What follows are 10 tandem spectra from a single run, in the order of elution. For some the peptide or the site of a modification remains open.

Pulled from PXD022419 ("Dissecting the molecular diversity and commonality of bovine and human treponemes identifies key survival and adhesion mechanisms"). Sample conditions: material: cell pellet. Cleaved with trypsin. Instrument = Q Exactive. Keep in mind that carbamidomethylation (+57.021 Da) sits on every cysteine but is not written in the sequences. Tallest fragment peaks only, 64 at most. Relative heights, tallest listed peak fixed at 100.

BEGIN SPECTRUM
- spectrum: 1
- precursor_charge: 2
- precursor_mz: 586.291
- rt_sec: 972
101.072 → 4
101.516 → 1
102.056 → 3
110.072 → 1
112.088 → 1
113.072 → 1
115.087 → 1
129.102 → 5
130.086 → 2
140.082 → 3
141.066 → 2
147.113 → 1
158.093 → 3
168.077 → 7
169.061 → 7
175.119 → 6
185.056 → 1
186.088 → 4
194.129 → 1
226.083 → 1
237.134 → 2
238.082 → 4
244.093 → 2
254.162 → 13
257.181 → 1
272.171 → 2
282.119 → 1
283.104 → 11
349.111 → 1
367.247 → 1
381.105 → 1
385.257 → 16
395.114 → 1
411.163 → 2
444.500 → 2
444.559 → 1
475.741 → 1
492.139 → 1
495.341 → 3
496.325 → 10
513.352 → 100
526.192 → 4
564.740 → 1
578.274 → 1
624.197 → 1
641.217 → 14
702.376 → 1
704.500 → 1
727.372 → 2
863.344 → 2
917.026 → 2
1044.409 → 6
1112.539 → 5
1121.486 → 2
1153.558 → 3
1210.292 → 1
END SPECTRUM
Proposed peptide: QGNEDDPRIK
Conf.: 0.90
Formula: C47H78N16O19; Observed mass: 1170.567 Da; Order not fixed by the main ion series: Q1-G2, N3-D6, P7-I9
Fragment annotation: a1 (101.072) | imm. E (102.056) | imm. R-NH3 (112.088) | y1-H2O (129.102) | y1-NH3 (130.086) | y1 (147.113) | a2 (158.093) | b2-H2O (168.077) | b2-NH3 (169.061) | b2 (186.088) | int NE-H2O (226.083) | int NE (244.093) | int PR (254.162) | b3-H2O (282.119) | b3-NH3 (283.104) | int PRI (367.247) | b4-H2O (411.163) | y4-H2O (495.341) | y4-NH3 (496.325) | y4 (513.352) | b5-H2O (526.192) | b6-H2O (641.217)

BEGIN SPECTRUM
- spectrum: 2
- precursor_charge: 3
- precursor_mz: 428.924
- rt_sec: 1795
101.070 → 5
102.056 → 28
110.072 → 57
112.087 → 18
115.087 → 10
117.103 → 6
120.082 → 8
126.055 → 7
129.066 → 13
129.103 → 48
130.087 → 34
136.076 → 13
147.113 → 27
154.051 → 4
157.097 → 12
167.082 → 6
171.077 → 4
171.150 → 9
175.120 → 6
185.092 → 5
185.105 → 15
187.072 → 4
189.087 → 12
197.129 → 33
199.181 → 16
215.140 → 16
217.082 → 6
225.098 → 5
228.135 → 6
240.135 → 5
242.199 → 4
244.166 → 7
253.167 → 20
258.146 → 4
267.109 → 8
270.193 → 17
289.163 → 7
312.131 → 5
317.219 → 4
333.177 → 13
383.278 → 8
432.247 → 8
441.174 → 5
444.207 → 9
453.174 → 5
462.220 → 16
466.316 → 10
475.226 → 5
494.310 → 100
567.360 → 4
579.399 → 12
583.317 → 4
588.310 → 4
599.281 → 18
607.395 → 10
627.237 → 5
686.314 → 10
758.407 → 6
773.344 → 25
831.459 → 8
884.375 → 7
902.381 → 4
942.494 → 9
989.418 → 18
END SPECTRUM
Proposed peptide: LIVQAAEKDGIK
Conf.: 0.90
Formula: C57H101N15O18; Observed mass: 1283.750 Da; Order not fixed by the main ion series: L1-Q4, A5-K8, G10-I11
Fragment annotation: imm. Q (101.070) | imm. E (102.056) | y1-H2O (129.103) | y1-NH3 (130.087) | y1 (147.113) | a2 (199.181) | y3 (317.219) | y4 (432.247) | y8 (831.459) | y9-NH3 (942.494)
Likely co-fragmented peptide: EIIRLPSESSHEGEK, charge 4, m/z 428.47; its peaks: y3 (333.177) | y4 (462.220) | y5 (599.281) | y6 (686.314) | y7 (773.344) | y8 (902.381) | y9 (989.418)

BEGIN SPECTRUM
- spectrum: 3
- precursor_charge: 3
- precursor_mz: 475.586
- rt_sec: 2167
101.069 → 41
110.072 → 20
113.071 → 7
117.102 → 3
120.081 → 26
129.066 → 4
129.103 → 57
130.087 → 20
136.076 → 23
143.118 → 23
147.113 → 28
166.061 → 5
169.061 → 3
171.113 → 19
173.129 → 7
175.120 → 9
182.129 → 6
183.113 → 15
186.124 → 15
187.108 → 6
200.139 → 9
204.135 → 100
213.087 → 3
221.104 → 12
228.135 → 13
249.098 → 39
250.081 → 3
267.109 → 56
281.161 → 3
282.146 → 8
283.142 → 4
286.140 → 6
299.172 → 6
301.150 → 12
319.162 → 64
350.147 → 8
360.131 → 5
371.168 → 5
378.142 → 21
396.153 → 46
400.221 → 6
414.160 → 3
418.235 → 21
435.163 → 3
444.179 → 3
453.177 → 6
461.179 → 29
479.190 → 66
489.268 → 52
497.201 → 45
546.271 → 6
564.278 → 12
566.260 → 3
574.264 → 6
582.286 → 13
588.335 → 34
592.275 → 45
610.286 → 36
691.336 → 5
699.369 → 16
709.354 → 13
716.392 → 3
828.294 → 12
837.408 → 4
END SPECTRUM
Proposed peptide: EHETIVQVAVDGK
Conf.: 0.99
Formula: C61H101N17O22; Observed mass: 1423.736 Da; Order not fixed by the main ion series: E1-H2
Fragment annotation: imm. H (110.072) | y1-H2O (129.103) | y1-NH3 (130.087) | int VA-CO (143.118) | y1 (147.113) | int VA (171.113) | y2-H2O (186.124) | y2-NH3 (187.108) | int VQ-CO (200.139) | y2 (204.135) | int VQ (228.135) | b2 (267.109) | int AVD (286.140) | int QVA (299.172) | y3-H2O (301.150) | y3 (319.162) | b3-H2O (378.142) | b3 (396.153) | y4-H2O (400.221) | y4 (418.235) | b4-H2O (479.190) | y5 (489.268) | b4 (497.201) | a5 (582.286) | y6 (588.335) | b5-H2O (592.275) | b5 (610.286) | b6-H2O (691.336) | y7-NH3 (699.369) | b6 (709.354) | y7 (716.392) | b7 (837.408)

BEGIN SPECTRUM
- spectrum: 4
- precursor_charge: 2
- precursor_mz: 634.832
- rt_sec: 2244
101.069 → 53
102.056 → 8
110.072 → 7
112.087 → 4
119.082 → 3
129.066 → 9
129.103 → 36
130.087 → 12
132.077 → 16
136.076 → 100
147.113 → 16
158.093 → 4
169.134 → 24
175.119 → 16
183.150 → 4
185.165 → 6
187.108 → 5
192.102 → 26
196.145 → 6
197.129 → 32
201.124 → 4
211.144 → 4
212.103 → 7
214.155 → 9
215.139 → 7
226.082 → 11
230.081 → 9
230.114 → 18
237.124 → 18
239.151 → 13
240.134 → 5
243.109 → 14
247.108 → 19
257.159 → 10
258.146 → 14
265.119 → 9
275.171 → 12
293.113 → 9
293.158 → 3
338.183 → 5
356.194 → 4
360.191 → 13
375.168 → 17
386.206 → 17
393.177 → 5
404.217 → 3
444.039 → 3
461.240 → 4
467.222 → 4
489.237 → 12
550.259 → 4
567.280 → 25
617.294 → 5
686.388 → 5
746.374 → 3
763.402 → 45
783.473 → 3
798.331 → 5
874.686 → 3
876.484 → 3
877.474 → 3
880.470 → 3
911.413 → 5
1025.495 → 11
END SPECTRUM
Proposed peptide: YTQLPVYEQK
Conf.: 0.99
Formula: C59H89N13O18; Observed mass: 1267.649 Da; Order not fixed by the main ion series: Y1-T2, P5-V6
Fragment annotation: imm. E (102.056) | y1-H2O (129.103) | y1-NH3 (130.087) | imm. Y (136.076) | y1 (147.113) | int PV-CO (169.134) | int LP-CO (183.150) | int PV (197.129) | int LP (211.144) | int TQ-H2O (212.103) | int TQ (230.114) | a2 (237.124) | b2-H2O (247.108) | y2-H2O (257.159) | y2-NH3 (258.146) | b2 (265.119) | y2 (275.171) | int YE (293.113) | int PVY (360.191) | b3-H2O (375.168) | y3-H2O (386.206) | b3 (393.177) | y3 (404.217) | b4-NH3 (489.237) | y4 (567.280) | int PVYEQ (617.294) | y6-NH3 (746.374) | y6 (763.402) | y7 (876.484)

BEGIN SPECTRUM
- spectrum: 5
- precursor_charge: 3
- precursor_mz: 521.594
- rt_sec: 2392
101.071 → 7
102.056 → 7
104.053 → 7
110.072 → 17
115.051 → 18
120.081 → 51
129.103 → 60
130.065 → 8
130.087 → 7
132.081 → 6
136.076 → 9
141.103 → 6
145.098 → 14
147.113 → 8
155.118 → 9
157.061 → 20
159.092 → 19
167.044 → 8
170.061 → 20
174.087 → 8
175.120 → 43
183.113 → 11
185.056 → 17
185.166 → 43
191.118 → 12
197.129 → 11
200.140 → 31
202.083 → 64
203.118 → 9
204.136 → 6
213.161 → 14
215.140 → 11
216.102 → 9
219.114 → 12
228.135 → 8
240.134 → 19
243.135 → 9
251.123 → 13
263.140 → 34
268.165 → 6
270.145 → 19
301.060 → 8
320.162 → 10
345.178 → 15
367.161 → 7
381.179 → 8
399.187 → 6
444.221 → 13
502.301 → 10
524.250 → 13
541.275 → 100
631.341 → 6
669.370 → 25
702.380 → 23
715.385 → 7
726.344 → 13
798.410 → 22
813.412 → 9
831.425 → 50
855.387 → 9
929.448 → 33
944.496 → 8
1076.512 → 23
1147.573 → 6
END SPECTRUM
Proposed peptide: SNITAFMEKPGPDR
Conf.: 0.99
Formula: C67H107N19O22S; Observed mass: 1561.760 Da; Order not fixed by the main ion series: S1-N2, I3-A5, G11-D13
Fragment annotation: imm. E (102.056) | imm. M (104.053) | imm. F (120.081) | a2 (174.087) | y1 (175.120) | b2-NH3 (185.056) | b2 (202.083) | int TAF (320.162) | int PGPD (367.161) | b4-NH3 (399.187) | y4 (444.221) | y5-NH3 (524.250) | y5 (541.275) | y6 (669.370) | y7 (798.410) | y8 (929.448) | y9 (1076.512)
Likely co-fragmented peptide: VLEAELVRD, charge 2, m/z 522.29; its peaks: b2 (213.161) | y4 (502.301) | y5 (631.341) | y6 (702.380) | y7 (831.425)

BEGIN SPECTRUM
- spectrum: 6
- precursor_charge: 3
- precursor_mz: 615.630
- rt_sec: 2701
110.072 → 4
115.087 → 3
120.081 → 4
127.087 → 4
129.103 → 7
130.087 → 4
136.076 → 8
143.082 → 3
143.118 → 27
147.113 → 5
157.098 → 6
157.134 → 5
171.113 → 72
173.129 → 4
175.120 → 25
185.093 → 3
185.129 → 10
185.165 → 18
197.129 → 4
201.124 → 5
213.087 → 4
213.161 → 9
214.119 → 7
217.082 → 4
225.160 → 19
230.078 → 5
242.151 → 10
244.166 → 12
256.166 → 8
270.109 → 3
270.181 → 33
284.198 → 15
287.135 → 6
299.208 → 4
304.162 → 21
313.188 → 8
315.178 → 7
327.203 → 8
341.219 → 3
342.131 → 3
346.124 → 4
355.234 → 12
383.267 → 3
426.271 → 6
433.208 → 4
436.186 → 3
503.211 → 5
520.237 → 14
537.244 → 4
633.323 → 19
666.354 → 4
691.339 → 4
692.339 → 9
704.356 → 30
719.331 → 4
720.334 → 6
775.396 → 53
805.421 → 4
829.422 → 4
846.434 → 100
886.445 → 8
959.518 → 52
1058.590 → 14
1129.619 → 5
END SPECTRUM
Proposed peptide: SPTVILQGHMDMVCEK
Conf.: 0.60
Lower-ranked matches: another sequence or form (0.40)
Observed mass: 1843.868 Da
Fragment annotation: imm. H (110.072) | y1-H2O (129.103) | y1-NH3 (130.087) | y1 (147.113) | a2 (157.098) | b2 (185.093) | y3 (436.186)
Likely co-fragmented peptide: VAVIAAAISEER, charge 2, m/z 614.85; its peaks: b2 (171.113) | y1 (175.120) | b3 (270.181) | y2 (304.162) | b4 (383.267) | y4 (520.237) | y5 (633.323) | y6 (704.356) | y7 (775.396) | y8 (846.434) | y9 (959.518) | y10 (1058.590) | y11 (1129.619)

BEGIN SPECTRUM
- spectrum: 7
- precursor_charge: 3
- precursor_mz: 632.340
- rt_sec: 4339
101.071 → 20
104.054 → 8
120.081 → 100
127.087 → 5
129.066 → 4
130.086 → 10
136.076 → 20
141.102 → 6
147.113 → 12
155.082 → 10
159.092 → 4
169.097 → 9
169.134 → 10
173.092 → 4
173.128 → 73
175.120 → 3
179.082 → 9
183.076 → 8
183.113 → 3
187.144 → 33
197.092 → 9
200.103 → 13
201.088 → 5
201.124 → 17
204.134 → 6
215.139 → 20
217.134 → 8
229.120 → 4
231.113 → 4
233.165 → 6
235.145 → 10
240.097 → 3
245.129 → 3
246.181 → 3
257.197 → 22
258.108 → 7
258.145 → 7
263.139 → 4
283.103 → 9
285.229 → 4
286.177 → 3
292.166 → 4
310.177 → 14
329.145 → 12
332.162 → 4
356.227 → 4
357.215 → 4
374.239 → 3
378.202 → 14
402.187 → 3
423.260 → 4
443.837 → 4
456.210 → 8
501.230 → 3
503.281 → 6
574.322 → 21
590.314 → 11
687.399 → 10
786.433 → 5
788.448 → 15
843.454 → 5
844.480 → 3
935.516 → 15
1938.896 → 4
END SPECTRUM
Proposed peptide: TLYVIPFSMGPVGSDIAK
Conf.: 0.90
Formula: C88H139N19O25S; Observed mass: 1893.998 Da; Order not fixed by the main ion series: T1-L2, V4-M9, P11-V12, G13-A17
Fragment annotation: imm. M (104.054) | imm. F (120.081) | y1-NH3 (130.086) | imm. Y (136.076) | y1 (147.113) | a2 (187.144) | y2-NH3 (201.124) | b2 (215.139) | y5-H2O++ (258.145) | int PFS (332.162) | b3 (378.202) | int PVGSD (456.210) | y6 (590.314) | y8 (786.433) | y9 (843.454)
Likely co-fragmented peptide: TVEGNFNSIFTLAEQVK, charge 3, m/z 633.00; its peaks: y2 (246.181) | y3 (374.239) | b5 (501.230) | y4 (503.281) | y5 (574.322) | y6 (687.399) | y7 (788.448) | y8 (935.516)

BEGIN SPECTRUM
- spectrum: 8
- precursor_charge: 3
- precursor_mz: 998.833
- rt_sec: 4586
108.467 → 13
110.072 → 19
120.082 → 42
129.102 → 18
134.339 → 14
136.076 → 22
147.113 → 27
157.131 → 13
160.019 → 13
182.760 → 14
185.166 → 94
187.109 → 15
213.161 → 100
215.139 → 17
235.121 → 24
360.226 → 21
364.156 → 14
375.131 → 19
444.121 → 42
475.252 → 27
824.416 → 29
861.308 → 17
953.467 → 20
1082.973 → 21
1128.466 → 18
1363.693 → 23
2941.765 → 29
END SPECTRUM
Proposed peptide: VIITPHVGSYTDEAALNM[Oxidation]IETTFDNVK
Conf.: 0.60
Lower-ranked matches: another sequence or form (0.40)
Observed mass: 2993.477 Da
Fragment annotation: imm. H (110.072) | imm. F (120.082) | y1-H2O (129.102) | imm. Y (136.076) | y1 (147.113) | a2 (185.166) | b2 (213.161) | int IT (215.139) | int PH (235.121) | y3 (360.226) | y4 (475.252) | y7 (824.416) | y8 (953.467)

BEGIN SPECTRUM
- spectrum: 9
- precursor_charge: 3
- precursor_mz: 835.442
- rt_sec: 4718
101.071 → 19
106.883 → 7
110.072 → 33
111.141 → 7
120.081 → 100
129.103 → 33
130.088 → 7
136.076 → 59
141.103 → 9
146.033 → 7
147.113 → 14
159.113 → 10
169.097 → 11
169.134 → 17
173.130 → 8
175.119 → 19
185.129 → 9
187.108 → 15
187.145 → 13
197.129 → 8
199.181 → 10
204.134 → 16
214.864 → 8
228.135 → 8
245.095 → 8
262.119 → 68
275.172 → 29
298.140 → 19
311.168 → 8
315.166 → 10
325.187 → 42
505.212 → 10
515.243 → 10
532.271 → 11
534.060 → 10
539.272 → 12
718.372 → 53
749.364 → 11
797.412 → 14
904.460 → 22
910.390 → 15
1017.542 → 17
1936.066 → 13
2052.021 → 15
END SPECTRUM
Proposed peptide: FNYPVQPAELQSILSVSVQEAGK
Conf.: 0.90
Formula: C113H178N28O36; Observed mass: 2503.304 Da; Order not fixed by the main ion series: F1-N2, Y3-Q6, P7-I13, S15-V16, S17-V18, Q19-E20
Fragment annotation: imm. Q (101.071) | imm. F (120.081) | y1-H2O (129.103) | y1-NH3 (130.088) | imm. Y (136.076) | int PA-CO (141.103) | y1 (147.113) | int PA (169.097) | int PV-CO (169.134) | y2-NH3 (187.108) | int PV (197.129) | y2 (204.134) | int VQ (228.135) | b2-NH3 (245.095) | b2 (262.119) | y3 (275.172) | int PAE (298.140) | int SVQ (315.166) | int PVQ (325.187) | b4-NH3 (505.212) | y5-NH3 (515.243) | y5 (532.271) | y7 (718.372) | b6 (749.364) | y9 (904.460) | y10 (1017.542)

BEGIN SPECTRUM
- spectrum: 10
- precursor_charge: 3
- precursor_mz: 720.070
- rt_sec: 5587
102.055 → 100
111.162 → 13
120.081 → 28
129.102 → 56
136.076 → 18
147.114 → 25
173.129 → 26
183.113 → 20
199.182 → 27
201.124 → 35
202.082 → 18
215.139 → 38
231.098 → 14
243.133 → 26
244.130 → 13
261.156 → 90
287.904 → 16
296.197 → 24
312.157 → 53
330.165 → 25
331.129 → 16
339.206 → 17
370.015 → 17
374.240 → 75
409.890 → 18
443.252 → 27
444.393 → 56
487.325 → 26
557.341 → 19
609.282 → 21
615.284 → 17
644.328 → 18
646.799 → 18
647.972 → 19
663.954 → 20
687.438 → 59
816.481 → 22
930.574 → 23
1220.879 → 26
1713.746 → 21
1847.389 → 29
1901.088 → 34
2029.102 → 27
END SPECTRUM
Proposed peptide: ISISNELTEEIIESLILNK
Conf.: 0.90
Formula: C95H164N22O34; Observed mass: 2157.188 Da; Order not fixed by the main ion series: I1-S2, I3-E6, L7-I12, S14-L15
Fragment annotation: imm. E (102.055) | y1-H2O (129.102) | y1 (147.114) | a2 (173.129) | b2-H2O (183.113) | b2 (201.124) | y2-NH3 (244.130) | y2 (261.156) | b3-H2O (296.197) | int IES-H2O (312.157) | int IES (330.165) | y3 (374.240) | int IIES (443.252) | y4 (487.325) | b6 (644.328) | y6 (687.438) | y7 (816.481)